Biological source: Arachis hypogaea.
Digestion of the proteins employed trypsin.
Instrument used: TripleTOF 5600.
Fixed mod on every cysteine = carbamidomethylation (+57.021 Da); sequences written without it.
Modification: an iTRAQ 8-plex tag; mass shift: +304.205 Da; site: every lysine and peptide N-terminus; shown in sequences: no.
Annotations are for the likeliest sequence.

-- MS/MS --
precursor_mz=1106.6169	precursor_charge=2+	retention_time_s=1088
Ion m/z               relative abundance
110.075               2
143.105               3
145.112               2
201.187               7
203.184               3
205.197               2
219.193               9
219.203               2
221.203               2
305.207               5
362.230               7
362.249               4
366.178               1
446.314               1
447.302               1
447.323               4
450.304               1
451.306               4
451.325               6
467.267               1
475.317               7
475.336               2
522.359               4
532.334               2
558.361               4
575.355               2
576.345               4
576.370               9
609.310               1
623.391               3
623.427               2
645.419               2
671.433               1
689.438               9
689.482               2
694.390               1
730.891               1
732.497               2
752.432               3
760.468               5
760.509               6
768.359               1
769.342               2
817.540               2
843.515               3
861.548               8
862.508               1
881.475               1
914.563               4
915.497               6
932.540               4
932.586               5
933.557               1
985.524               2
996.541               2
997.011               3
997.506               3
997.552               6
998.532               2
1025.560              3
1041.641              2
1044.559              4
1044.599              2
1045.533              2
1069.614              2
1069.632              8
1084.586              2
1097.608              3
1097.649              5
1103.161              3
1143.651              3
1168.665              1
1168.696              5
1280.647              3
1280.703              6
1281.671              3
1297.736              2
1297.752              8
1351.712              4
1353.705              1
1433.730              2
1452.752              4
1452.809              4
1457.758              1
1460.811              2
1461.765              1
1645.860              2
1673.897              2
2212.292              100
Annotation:
305.207 intact tag
362.230 b1
366.178 HVE internal
447.323 a2
451.325 y1
475.317 b2
522.359 y2
558.361 b3-H2O
576.370 b3
623.391 y3
671.433 b4-H2O
689.438 b4
730.891 b11++
732.497 a5
752.432 y4
760.468 b5
843.515 b6-H2O
861.548 b6
881.475 b14++
914.563 b7-H2O
915.497 y5
932.586 b7
1041.641 a8
1044.559 y6
1069.632 b8
1097.608 parent-H2O++
1143.651 y7
1168.696 b9
1280.703 y8
1297.736 b10
1351.712 y9
1452.752 y10
1460.811 b11
Top candidate: GITIATAHVEYETAK, probability 99%
Modifications: only the fixed ones | Calculated mass: 2211.2361 Da | Mass error: -7.6 ppm | Explained intensity: 37% | Bond coverage: 14 of 14 | Measured neutral mass: 2211.219 Da | Residues whose order the peaks leave open: none